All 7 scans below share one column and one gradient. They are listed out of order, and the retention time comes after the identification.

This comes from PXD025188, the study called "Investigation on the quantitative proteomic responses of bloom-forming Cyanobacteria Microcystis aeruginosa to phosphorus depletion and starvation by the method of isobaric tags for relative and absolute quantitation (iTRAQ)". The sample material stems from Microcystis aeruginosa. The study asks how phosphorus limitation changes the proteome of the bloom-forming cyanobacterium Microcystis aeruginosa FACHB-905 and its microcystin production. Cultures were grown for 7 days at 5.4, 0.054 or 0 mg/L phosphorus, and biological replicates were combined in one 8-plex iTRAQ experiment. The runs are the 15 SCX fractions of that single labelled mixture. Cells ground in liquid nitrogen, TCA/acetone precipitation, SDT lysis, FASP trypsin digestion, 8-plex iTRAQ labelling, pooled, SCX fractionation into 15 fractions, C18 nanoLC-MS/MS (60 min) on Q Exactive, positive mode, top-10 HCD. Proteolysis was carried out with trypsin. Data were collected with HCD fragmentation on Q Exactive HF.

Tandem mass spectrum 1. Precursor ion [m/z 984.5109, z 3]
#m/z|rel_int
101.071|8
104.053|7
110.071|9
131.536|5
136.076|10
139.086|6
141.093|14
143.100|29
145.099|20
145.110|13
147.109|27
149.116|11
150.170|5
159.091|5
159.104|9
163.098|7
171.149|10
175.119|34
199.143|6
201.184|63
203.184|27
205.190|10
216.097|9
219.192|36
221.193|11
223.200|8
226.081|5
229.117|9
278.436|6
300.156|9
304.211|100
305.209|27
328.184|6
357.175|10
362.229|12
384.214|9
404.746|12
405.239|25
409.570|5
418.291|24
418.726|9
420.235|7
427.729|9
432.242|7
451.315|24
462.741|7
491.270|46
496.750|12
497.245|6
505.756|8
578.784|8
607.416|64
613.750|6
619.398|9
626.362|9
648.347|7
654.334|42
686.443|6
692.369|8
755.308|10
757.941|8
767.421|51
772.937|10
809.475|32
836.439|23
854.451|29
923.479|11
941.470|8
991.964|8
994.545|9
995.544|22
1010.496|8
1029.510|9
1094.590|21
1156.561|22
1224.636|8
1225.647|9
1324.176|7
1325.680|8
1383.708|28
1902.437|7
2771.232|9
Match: [iTRAQ8plex]-GEYLSSSQLDALSAMVADSN[Deamidated]K[iTRAQ8plex]R (0.99)
Interpreted peaks: 175.119 y1+ | 607.416 y2+ | 304.211 y2++ | 809.475 y4+ | 405.239 y4++ | 995.544 y6+ | 1094.590 y7+ | 1225.647 y8+ | 1383.708 y10+ | 692.369 y10++ | 362.229 b1+ | 491.270 b2+ | 654.334 b3+ | 767.421 b4+ | 854.451 b5+ | 941.470 b6+ | 1156.561 b8+ | 836.439 b5-H2O+ | 923.479 b6-H2O+ | 1010.496 b7-H2O+ | 216.097 SQ internal | 229.117 LD internal | 300.156 LDA internal | 357.175 QLD internal | 101.071 immonium Q | 104.053 immonium M | 136.076 immonium Y | 305.209 intact tag
Retention time: 49.6 min

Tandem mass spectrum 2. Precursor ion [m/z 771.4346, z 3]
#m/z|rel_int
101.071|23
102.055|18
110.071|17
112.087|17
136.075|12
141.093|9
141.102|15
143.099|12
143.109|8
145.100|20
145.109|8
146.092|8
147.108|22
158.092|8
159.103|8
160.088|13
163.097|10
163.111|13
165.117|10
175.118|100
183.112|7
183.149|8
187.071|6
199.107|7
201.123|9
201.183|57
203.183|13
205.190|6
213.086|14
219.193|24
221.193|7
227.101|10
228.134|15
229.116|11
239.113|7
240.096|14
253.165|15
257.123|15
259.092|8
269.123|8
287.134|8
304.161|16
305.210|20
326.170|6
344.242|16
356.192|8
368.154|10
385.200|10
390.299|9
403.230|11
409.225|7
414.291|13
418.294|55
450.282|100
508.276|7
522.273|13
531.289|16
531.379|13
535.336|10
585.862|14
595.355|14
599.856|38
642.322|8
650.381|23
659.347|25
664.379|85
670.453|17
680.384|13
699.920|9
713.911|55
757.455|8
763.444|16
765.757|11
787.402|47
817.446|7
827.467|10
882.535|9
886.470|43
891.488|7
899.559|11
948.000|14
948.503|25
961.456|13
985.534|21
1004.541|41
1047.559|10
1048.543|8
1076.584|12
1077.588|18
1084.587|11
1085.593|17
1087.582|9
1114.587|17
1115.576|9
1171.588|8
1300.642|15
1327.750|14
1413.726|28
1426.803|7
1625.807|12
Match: [iTRAQ8plex]-ILRPDLGEEVVQQQVER (0.99)
Interpreted peaks: 175.118 y1+ | 304.161 y2+ | 403.230 y3+ | 531.289 y4+ | 659.347 y5+ | 787.402 y6+ | 886.470 y7+ | 985.534 y8+ | 1114.587 y9+ | 1300.642 y11+ | 1413.726 y12+ | 1625.807 y14+ | 948.000 y16++ | 418.294 b1+ | 531.379 b2+ | 344.242 b3++ | 899.559 b5+ | 450.282 b5++ | 535.336 b7++ | 599.856 b8++ | 1327.750 b9+ | 664.379 b9++ | 1426.803 b10+ | 713.911 b10++ | 763.444 b11++ | 827.467 b12++ | 158.092 y1-NH3+ | 287.134 y2-NH3+ | 642.322 y5-NH3+ | 385.200 y6-H2O++ | 670.453 b3-NH3+ | 882.535 b5-NH3+ | 390.299 a1+ | 765.757 precursor-NH3+++ | 187.071 GE internal | 201.123 DL-CO internal | 213.086 PD internal | 228.134 VQ internal | 229.116 DL internal | 257.123 QQ internal | 259.092 EE internal | 326.170 PDL internal | 356.192 VQQ internal | 101.071 immonium Q | 102.055 immonium E | 112.087 immonium R-NH3 | 305.210 intact tag | 948.503 y16++ iso1
Retention time: 32.2 min

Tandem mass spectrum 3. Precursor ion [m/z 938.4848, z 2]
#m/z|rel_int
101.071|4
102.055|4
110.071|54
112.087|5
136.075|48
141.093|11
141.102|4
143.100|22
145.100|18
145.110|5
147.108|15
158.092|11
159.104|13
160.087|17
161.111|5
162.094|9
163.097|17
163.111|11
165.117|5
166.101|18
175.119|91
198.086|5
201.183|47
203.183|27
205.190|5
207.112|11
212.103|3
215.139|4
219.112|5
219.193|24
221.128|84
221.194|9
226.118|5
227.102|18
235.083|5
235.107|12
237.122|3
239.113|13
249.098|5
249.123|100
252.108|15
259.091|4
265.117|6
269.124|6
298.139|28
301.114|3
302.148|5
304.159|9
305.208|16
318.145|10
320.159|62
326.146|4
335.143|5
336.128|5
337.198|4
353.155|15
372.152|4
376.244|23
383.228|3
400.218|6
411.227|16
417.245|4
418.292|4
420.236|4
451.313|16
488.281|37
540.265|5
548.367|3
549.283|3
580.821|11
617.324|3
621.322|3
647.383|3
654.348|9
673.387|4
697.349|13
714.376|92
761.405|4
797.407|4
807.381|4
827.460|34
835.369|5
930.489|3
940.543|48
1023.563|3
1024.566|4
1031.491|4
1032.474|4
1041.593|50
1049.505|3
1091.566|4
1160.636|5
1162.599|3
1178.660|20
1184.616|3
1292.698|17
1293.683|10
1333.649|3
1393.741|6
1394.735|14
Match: TFAYTNHTLLPEALER (0.99)
Interpreted peaks: 175.119 y1+ | 304.159 y2+ | 417.245 y3+ | 488.281 y4+ | 617.324 y5+ | 714.376 y6+ | 827.460 y7+ | 940.543 y8+ | 1041.593 y9+ | 1178.660 y10+ | 1292.698 y11+ | 1393.741 y12+ | 249.123 b2+ | 320.159 b3+ | 835.369 b7+ | 1049.505 b9+ | 158.092 y1-NH3+ | 400.218 y3-NH3+ | 697.349 y6-NH3+ | 1024.566 y9-NH3+ | 1160.636 y10-H2O+ | 580.821 y10-H2O++ | 302.148 b3-H2O+ | 1031.491 b9-H2O+ | 1032.474 b9-NH3+ | 621.322 b11-H2O++ | 221.128 a2+ | 807.381 a7+ | 207.112 AY-CO internal | 215.139 TL internal | 219.112 FA internal | 227.102 PE internal | 235.107 AY internal | 237.122 YT-CO internal | 239.113 HT internal | 252.108 NH internal | 265.117 YT internal | 298.139 PEA internal | 335.143 TNH-H2O internal | 353.155 TNH internal | 540.265 PEALE internal | 102.055 immonium E | 110.071 immonium H | 112.087 immonium R-NH3 | 136.075 immonium Y
Retention time: 32.0 min

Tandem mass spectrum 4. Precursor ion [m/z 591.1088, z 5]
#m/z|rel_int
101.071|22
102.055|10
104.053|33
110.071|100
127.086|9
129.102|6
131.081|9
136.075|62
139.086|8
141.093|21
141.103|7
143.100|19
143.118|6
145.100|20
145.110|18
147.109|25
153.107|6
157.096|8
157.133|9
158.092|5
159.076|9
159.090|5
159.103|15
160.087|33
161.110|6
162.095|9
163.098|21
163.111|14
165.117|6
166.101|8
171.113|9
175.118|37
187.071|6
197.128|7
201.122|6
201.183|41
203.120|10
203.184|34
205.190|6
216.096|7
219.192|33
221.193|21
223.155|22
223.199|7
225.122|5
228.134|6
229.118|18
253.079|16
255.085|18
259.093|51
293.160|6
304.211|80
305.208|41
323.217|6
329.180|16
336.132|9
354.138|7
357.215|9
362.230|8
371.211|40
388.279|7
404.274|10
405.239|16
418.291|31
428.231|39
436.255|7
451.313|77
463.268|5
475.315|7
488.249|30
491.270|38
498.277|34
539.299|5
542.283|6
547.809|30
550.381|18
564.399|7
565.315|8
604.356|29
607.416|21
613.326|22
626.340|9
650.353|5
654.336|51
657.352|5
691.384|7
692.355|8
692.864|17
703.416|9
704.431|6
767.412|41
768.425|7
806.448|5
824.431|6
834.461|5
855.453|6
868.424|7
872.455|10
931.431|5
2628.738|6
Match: [iTRAQ8plex]-GEYLSSSQLDALSAMVADSN[Deamidated]K[iTRAQ8plex]R (0.98)
Interpreted peaks: 175.118 y1+ | 607.416 y2+ | 304.211 y2++ | 405.239 y4++ | 498.277 y6++ | 547.809 y7++ | 613.326 y8++ | 692.355 y10++ | 362.230 b1+ | 491.270 b2+ | 654.336 b3+ | 767.412 b4+ | 158.092 y1-NH3+ | 704.431 y3-H2O+ | 539.299 y7-NH3++ | 626.340 a3+ | 329.180 SQL internal | 101.071 immonium Q | 102.055 immonium E | 104.053 immonium M | 136.075 immonium Y | 305.208 intact tag
Retention time: 33.6 min

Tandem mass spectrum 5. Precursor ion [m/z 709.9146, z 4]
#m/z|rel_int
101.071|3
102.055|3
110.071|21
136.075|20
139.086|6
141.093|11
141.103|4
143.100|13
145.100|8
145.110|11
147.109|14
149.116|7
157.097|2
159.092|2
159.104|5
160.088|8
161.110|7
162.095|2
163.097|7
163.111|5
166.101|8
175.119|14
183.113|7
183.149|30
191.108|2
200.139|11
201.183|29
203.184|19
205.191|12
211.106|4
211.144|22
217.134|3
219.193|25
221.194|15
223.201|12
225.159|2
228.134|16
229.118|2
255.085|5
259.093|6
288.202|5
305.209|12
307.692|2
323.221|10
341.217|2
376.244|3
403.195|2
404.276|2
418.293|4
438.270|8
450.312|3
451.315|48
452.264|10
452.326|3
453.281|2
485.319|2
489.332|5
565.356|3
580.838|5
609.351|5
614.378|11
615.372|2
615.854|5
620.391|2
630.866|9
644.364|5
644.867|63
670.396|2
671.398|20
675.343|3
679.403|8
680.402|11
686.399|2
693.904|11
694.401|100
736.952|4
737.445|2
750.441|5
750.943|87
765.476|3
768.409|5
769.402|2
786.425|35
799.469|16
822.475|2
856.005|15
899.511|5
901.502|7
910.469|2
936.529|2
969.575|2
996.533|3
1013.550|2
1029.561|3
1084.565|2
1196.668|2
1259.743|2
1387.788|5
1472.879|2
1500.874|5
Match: [iTRAQ8plex]-FLNPIRDGAVLPILNLN[Deamidated]GYK[iTRAQ8plex] (0.98)
Interpreted peaks: 451.315 y1+ | 614.378 y2+ | 307.692 y2++ | 671.398 y3+ | 786.425 y4+ | 899.511 y5+ | 1013.550 y6+ | 565.356 b2+ | 679.403 b3+ | 580.838 b7++ | 609.351 b8++ | 644.867 b9++ | 1387.788 b10+ | 694.401 b10++ | 1500.874 b11+ | 750.943 b11++ | 799.469 b12++ | 856.005 b13++ | 969.575 b15++ | 769.402 y4-NH3+ | 996.533 y6-NH3+ | 1472.879 a11+ | 183.149 PI-CO internal | 200.139 LN-CO internal | 211.144 PI internal | 228.134 LN internal | 229.118 LN[Deamidated] internal | 341.217 ILN internal | 438.270 LNPI internal | 136.075 immonium Y | 305.209 intact tag
Retention time: 46.3 min

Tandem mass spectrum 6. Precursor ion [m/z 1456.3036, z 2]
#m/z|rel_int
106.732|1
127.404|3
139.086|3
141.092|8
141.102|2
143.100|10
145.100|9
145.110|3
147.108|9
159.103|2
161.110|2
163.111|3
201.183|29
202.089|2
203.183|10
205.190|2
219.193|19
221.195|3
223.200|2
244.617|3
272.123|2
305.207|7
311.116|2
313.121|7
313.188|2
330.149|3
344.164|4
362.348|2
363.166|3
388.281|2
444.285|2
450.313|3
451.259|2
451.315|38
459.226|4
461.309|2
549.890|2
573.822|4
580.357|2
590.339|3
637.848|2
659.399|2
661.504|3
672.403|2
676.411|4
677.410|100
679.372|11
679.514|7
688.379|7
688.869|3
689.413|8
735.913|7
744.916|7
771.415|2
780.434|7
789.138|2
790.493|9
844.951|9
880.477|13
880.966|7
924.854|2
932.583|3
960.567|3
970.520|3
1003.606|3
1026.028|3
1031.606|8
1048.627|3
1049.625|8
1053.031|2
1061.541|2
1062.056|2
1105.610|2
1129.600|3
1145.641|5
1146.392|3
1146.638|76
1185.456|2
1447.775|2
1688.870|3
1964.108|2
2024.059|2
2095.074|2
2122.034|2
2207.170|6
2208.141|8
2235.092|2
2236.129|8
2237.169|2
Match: [iTRAQ8plex]-RVEASIAN[Deamidated]GATIAEAYQAIPEK[iTRAQ8plex] (0.99)
Interpreted peaks: 451.315 y1+ | 580.357 y2+ | 677.410 y3+ | 790.493 y4+ | 461.309 b1+ | 689.413 b3+ | 960.567 b6+ | 1031.606 b7+ | 1146.638 b8+ | 688.379 b11++ | 744.916 b12++ | 780.434 b13++ | 1688.870 b14+ | 844.951 b14++ | 880.477 b15++ | 1026.028 b17++ | 1061.541 b18++ | 659.399 y3-H2O+ | 672.403 b3-NH3+ | 1129.600 b8-NH3+ | 679.372 b11-H2O++ | 735.913 b12-H2O++ | 771.415 b13-H2O++ | 1053.031 b18-NH3++ | 932.583 a6+ | 1447.775 precursor-NH3++ | 272.123 AEA internal | 313.188 QAI internal | 363.166 AYQ internal
Retention time: 32.7 min

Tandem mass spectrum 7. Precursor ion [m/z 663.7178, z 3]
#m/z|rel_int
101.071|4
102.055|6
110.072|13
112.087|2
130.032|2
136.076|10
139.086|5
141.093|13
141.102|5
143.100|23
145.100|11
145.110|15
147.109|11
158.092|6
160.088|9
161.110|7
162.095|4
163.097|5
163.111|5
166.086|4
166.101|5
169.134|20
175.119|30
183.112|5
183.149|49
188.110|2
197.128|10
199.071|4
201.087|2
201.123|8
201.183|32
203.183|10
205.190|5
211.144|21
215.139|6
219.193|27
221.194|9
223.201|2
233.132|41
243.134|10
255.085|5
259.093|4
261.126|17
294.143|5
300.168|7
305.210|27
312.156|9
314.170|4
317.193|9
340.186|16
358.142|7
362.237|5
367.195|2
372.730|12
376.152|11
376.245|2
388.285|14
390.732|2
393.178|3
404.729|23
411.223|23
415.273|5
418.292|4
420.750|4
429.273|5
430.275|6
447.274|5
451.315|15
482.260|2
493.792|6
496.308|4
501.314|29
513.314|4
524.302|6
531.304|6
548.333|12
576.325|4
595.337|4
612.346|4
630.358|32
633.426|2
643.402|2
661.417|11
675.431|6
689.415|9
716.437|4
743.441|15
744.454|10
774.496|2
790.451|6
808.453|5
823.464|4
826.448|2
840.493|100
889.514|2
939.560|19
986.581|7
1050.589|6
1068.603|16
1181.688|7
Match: M[Oxidation]LDK[iTRAQ8plex]IEVPIEAIAAR (0.99)
Interpreted peaks: 175.119 y1+ | 317.193 y3+ | 430.275 y4+ | 501.314 y5+ | 630.358 y6+ | 743.441 y7+ | 840.493 y8+ | 420.750 y8++ | 939.560 y9+ | 1068.603 y10+ | 1181.688 y11+ | 261.126 b2+ | 376.152 b3+ | 808.453 b4+ | 404.729 b4++ | 1050.589 b6+ | 158.092 y1-NH3+ | 300.168 y3-NH3+ | 612.346 y6-H2O+ | 823.464 y8-NH3+ | 197.128 b2-CH4SO+ | 312.156 b3-CH4SO+ | 358.142 b3-H2O+ | 744.454 b4-CH4SO+ | 986.581 b6-CH4SO+ | 233.132 a2+ | 314.170 IEA internal | 340.186 PIE internal | 411.223 PIEA internal | 661.417 LDK[iTRAQ8plex] internal | 675.431 K[iTRAQ8plex]IE internal | 774.496 LDK[iTRAQ8plex]I internal | 102.055 immonium E | 112.087 immonium R-NH3 | 305.210 intact tag
Retention time: 33.8 min